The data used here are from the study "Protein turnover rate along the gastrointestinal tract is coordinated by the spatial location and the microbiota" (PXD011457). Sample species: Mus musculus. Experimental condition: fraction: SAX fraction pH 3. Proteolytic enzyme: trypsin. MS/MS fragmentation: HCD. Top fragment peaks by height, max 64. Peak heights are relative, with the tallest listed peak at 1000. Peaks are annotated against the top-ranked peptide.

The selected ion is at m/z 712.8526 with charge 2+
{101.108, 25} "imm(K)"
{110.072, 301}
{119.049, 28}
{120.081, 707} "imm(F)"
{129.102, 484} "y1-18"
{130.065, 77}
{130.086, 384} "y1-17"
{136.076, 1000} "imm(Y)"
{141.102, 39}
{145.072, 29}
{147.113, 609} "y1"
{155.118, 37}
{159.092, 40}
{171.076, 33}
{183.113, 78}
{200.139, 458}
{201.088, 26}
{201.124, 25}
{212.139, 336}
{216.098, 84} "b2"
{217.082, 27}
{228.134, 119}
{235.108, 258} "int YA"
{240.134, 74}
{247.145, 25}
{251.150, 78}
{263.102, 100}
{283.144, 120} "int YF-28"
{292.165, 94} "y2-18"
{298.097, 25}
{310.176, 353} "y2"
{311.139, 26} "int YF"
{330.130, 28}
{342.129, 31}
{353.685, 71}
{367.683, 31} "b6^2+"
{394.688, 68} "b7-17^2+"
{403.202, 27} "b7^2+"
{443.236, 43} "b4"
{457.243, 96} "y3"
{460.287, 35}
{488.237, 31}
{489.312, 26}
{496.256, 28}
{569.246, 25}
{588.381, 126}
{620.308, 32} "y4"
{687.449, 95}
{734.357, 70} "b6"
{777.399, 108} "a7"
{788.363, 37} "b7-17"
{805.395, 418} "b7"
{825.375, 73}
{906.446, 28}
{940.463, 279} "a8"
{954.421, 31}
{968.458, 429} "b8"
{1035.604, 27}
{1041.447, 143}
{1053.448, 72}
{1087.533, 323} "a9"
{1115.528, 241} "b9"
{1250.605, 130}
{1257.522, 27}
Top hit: NTARQYAYFYK (prob. 99%)
Modified residues: none; Monoisotopic mass: 1423.6884 Da; Precursor error: +1.5 ppm; Matched intensity: 68%; Cleavages seen: 7 of 10; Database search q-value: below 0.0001; Protein match: Actin-histidine N-methyltransferase (Setd3, Q91WC0); Location: 212-222; Protein's organism: Mus musculus; Neutral mass: 1423.691 Da; Order not shown by the fragments: N1-T2, A3-R4, Q5-Y6